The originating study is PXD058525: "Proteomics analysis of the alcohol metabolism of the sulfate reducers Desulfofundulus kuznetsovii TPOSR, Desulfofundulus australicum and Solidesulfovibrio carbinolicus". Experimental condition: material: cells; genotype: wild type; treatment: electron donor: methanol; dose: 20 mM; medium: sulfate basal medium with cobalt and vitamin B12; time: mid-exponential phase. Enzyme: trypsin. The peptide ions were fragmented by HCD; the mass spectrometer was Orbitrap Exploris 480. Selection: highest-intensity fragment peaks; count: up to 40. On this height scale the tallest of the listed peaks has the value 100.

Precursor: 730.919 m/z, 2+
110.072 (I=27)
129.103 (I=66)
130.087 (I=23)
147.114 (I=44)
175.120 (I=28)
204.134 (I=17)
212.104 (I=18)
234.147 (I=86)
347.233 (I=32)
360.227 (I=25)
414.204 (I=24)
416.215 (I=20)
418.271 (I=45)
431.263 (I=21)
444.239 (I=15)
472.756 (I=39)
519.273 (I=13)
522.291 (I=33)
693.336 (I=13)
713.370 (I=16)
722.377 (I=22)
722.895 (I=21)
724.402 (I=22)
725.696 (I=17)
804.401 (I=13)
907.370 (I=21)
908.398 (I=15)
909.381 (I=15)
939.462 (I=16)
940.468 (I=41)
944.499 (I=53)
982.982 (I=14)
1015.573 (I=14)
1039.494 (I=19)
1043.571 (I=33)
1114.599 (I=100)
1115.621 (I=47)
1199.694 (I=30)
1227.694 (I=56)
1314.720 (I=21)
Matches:
1. RGVPVTNYGVAISK [0.99]
Chemical formula: C65H109N19O19
Matched intensity: 60%
Bonds covered: 7 of 13
Neutral mass: 1459.823 Da
Order taken from the database: R1-N7
Annotation:
mz,ion
1114.599,b11
234.147,y2
129.103,y1-H2O
1227.694,b12
944.499,b9
418.271,y4
147.114,y1
472.756,b9++
1043.571,b10
522.291,b10++
347.233,y3
1199.694,a12
130.087,y1-NH3
724.402,b7
1314.720,b13
444.239,b8++
1015.573,a10